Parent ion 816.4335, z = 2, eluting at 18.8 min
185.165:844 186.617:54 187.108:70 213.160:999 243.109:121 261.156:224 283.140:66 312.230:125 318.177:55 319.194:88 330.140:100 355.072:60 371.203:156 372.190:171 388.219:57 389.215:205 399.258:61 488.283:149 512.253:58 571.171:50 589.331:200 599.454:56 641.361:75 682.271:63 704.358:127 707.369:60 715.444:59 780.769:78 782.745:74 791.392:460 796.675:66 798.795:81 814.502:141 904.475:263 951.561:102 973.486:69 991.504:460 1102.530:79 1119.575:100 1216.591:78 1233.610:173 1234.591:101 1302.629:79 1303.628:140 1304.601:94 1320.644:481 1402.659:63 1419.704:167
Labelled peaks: 261.156 -> y2 +NK, 389.215 -> y3 +Q, 488.283 -> y4 +V, 589.331 -> y5 +T, 704.358 -> y6 +D, 791.392 -> y7 +S, 904.475 -> y8 +L, 991.504 -> y9 +S, 1119.575 -> y10 +Q, 1233.610 -> y11 +N, 1320.644 -> y12 +S, 1419.704 -> y13 +V, 213.160 -> b2 +VI, 312.230 -> b3 +V, 399.258 -> b4 +S, 641.361 -> b6 +NQ, 371.203 -> y3-H2O, 372.190 -> y3-NH3, 973.486 -> y9-H2O, 1102.530 -> y10-NH3, 1216.591 -> y11-NH3, 1302.629 -> y12-H2O, 1303.628 -> y12-NH3, 185.165 -> a2, 187.108 -> int(VS), 243.109 -> int(NQ), 330.140 -> int(SNQ)
Putative peptide: VIVSNQSLSDTVQNK
Conf.: 99%
Modified residues: none | Precursor mass error: -0.1 ppm | Explained intensity: 80% | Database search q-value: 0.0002 | Order taken from the database: V1-I2, N14-K15

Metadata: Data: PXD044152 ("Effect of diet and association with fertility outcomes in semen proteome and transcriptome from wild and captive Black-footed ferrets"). Organism of origin: Mustela nigripes. enzyme=trypsin.